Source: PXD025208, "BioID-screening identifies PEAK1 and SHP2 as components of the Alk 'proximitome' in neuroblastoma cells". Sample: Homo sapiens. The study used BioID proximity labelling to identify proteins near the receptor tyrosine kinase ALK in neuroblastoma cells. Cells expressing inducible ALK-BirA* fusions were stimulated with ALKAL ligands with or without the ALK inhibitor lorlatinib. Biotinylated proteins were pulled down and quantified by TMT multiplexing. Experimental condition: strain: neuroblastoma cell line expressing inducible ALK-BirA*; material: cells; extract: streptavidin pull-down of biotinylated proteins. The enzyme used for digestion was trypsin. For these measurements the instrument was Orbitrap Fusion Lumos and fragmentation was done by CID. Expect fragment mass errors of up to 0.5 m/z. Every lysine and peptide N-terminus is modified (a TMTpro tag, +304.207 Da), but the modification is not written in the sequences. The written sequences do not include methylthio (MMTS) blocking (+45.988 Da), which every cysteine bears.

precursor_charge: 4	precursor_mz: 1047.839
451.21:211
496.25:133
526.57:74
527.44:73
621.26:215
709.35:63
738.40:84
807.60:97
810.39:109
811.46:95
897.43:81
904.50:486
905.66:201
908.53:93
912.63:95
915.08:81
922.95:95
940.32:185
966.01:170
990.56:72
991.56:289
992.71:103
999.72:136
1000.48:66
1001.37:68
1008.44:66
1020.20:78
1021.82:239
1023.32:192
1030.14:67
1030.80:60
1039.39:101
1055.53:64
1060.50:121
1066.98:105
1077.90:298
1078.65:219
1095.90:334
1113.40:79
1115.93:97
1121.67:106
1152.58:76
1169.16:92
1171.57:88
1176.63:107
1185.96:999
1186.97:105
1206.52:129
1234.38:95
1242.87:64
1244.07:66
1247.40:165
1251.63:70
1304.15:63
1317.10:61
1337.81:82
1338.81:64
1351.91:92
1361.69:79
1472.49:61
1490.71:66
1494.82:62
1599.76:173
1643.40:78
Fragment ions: 451.21 (y1); 496.25 (y7^2); 621.26 (y3); 807.60 (y5); 810.39 (b9^2); 904.50 (y6); 905.66 (y6 isotope); 940.32 (b11^2); 991.56 (y7); 992.71 (y7 isotope); 1008.44 (y18-H2O^2); 1021.82 (b12^2); 1121.67 (b14^2); 1176.63 (b15-H2O^2); 1185.96 (b15^2); 1234.38 (b16^2); 1599.76 (b24^2)
Candidate: IAPTKNEQQLFYISQPGSSVVTSLSPGEAVK
ID confidence: 90%
Also possible: none
Theoretical neutral mass: 4187.3300 Da
Cleavages seen: 11 of 30
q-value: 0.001
Organism: Homo sapiens